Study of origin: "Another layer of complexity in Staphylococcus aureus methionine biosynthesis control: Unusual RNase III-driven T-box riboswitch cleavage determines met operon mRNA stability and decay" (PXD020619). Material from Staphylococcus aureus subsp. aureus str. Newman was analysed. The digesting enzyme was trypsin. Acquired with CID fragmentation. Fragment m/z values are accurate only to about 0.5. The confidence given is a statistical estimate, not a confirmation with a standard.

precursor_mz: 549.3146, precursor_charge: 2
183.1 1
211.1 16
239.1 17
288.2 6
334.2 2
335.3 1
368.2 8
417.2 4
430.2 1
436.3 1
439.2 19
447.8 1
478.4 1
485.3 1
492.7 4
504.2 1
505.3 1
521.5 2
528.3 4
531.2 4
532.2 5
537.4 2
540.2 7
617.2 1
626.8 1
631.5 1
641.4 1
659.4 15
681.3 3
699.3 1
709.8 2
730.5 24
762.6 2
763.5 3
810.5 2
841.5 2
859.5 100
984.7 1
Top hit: unknown